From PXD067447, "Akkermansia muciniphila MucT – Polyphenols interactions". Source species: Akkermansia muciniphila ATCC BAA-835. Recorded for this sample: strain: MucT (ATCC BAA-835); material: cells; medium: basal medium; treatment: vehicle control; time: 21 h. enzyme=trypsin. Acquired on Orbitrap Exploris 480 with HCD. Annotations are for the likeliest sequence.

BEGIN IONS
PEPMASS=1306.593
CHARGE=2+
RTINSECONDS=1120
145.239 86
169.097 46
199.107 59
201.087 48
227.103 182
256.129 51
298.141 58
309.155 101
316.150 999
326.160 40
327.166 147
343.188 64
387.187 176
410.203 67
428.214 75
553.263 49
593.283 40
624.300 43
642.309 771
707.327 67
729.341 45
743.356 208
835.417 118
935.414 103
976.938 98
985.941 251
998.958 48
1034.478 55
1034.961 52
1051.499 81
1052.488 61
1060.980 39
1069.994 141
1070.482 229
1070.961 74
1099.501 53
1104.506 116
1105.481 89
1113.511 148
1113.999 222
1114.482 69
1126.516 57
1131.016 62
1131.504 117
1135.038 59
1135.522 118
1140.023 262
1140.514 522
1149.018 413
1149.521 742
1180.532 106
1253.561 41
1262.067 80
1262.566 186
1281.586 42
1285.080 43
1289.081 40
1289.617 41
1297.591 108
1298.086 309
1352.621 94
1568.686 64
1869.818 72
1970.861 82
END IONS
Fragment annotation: int. PA (169.10); int. TP (199.11); y2-H2O (201.09); int. PE (227.10); int. PAS (256.13); y3-H2O (298.14); y3 (316.15); b2-NH3 (326.16); int. PASA (327.17); b2 (343.19); y4 (387.19); int. PASAPE (553.26); b4 (593.28); y7-H2O (624.30); y7 (642.31); b5 (707.33); y8 (743.36); b6 (835.42); b16++ (935.41); b17-H2O++ (976.94); b17++ (985.94); b18++ (1034.48); b8 (1051.50); b19-H2O++ (1060.98); b19++ (1069.99); b20-H2O++ (1104.51); b20++ (1113.51); b21-H2O++ (1140.02); b21-NH3++ (1140.51); b21++ (1149.02); b21++ M+1 (1149.52); b9 (1180.53); b23-NH3++ (1253.56); b23++ (1262.07); b23++ M+1 (1262.57); b10 (1281.59); parent-H2O++ (1297.59); parent-NH3++ (1298.09); b11 (1352.62); b13 (1568.69); b16 (1869.82); b17 (1970.86)
Likeliest peptide: WRYSNKSEETASETAETPASAPEA [near certain]
Modifications: none | Share of listed intensity explained: 80% | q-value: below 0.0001 | From protein: Small ribosomal subunit protein bS21 (rpsU, B2UNE2) | Organism: Akkermansia muciniphila | Observed mass: 2611.171 Da